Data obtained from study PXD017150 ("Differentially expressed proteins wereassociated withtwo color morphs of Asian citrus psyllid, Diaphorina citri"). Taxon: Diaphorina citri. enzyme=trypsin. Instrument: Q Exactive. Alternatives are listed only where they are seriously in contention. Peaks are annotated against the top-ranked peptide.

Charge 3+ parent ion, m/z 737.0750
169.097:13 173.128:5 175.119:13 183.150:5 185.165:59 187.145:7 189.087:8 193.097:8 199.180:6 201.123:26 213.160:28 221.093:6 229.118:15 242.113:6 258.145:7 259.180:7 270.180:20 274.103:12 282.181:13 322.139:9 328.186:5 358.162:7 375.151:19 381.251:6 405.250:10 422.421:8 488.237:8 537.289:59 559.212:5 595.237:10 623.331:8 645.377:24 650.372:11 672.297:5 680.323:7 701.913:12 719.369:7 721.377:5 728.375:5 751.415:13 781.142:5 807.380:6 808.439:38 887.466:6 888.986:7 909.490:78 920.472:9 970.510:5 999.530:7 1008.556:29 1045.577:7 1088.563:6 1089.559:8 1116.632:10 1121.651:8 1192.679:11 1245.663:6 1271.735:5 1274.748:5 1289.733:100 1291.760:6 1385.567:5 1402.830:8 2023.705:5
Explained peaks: 175.12 y1+, 537.29 y4+, 650.37 y5+, 751.42 y6+, 808.44 y7+, 909.49 y8+, 1008.56 y9+, 1121.65 y10+, 1192.68 y11+, 1289.73 y12+, 645.38 y12++, 1402.83 y13+, 701.91 y13++, 888.99 y17++, 970.51 y18++, 213.16 b2+, 270.18 b3+, 807.38 b8+, 920.47 b9+, 1088.56 b11+, 1271.74 y12-H2O+, 185.17 a2+, 169.10 int(PA), 173.13 int(VT-CO), 189.09 int(TS), 193.10 int(GY-CO), 201.12 int(VT), 221.09 int(GY), 229.12 int(DI), 258.15 int(VTG), 274.10 int(SAD), 282.18 int(IPA), 322.14 int(GYT), 375.15 int(TSAD), 381.25 int(PALV)
Best candidate: VLGYTSADIPALVTGTLPQHR
Estimated probability: 99%
Calculated mass: 2208.1903 Da | Intensity explained: 78% | Backbone bonds with an ion: 14 of 20 | Protein: Probable hydroxyacid-oxoacid transhydrogenase, mitochondrial (LOC103512568, A0A1S3D6P1) | Measured neutral mass: 2208.203 Da